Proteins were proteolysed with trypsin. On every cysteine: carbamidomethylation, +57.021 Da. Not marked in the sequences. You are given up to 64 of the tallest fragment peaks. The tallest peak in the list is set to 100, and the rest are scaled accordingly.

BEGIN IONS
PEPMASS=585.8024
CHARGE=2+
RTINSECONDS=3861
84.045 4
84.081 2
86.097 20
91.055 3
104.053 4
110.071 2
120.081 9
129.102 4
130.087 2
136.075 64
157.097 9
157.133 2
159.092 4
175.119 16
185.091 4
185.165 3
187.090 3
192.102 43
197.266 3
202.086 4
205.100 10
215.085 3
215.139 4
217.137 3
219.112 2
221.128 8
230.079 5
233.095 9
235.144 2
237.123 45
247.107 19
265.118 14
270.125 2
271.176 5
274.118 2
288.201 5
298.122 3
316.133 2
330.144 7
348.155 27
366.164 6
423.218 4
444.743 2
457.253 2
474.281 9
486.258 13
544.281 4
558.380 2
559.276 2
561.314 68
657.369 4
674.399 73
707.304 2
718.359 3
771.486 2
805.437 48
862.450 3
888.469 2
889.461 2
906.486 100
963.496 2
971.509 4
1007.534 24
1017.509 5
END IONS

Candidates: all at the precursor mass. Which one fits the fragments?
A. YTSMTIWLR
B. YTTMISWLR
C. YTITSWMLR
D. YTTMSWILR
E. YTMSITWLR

It's B: YTTMISWLR.

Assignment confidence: 99%
Matched peaks: 175.119 = y1 +R, 288.201 = y2 +L, 474.281 = y3 +W, 561.314 = y4 +S, 674.399 = y5 +I, 805.437 = y6 +M, 906.486 = y7 +T, 1007.534 = y8 +T, 265.118 = b2 +YT, 366.164 = b3 +T, 271.176 = y2-NH3, 457.253 = y3-NH3, 657.369 = y5-NH3, 888.469 = y7-H2O, 889.461 = y7-NH3, 444.743 = y7-H2O^2, 247.107 = b2-H2O, 348.155 = b3-H2O, 237.123 = a2, 205.100 = int(TM-CO), 215.085 = int(TM-H2O), 233.095 = int(TM), 274.118 = int(SW), 86.097 = imm. L/I, 104.053 = imm. M, 136.075 = imm. Y, 159.092 = imm. W